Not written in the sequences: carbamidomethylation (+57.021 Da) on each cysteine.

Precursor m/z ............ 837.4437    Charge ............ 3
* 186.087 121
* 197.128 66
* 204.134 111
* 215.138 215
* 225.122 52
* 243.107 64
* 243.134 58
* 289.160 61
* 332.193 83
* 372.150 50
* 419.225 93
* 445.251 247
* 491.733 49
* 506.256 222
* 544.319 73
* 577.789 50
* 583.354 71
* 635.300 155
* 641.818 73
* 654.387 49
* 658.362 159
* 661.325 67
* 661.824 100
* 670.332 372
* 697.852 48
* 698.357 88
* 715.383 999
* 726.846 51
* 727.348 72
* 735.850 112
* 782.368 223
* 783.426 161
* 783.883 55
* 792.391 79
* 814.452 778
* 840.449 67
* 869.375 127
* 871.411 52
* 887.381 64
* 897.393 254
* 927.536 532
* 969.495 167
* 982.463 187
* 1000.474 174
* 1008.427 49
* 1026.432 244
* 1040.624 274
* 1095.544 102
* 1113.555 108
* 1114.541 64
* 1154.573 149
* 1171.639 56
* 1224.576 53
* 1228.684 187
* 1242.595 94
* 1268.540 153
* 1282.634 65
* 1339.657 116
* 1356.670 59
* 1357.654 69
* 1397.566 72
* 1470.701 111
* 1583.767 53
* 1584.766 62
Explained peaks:
715.383  y7
814.452  y8
927.536  y9
670.332  b13^2
1040.624  y10
445.251  y4
1228.684  y12
969.495  b9
783.426  b7
658.362  y6
1154.573  b11
186.087  int(GQ)
1339.657  b13
735.850  b14^2
1470.701  b14
661.824  b13-NH3^2
698.357  y7-NH3
792.391  b15^2
544.319  y5
641.818  b12^2
727.348  b14-NH3^2
583.354  b5
840.449  b8
661.325  b13-H2O^2
1282.634  b12
1584.766  b15+i
289.160  y2
1171.639  y11
783.883  b15-NH3^2
1583.767  b15
726.846  b14-H2O^2
372.150  int(GEGQ)
577.789  b11^2
654.387  b6
Potential peptides:
1) LLRAEAEGEGQQGMLLVGNVGVNR - confident
PTMs: none
Cleavages seen: 16 of 23
Protein's organism: Bacillus atrophaeus
Order not fixed by the main ion series: L1-E5, G10-Q11, G21-V22, N23-R24
Looks chimeric with: EIETYHNLLEGGQEDFESSGAGK (3+, m/z 837.38): y2 204.134, b2 243.134, y4 332.193, y5 419.225, y6 506.256, y7 635.300, y8 782.368, b7 887.381, y9 897.393, b8 1000.474, y10 1026.432, b9 1113.555, b10 1242.595, y13 1268.540

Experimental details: Species: Bacillus atrophaeus ATCC 9372. The sample: strain: ATCC 9372; material: spores; extract: SDS-PAGE single band, trypsin digest. Digestion of the proteins employed trypsin. Spectrometer: Q Exactive HF.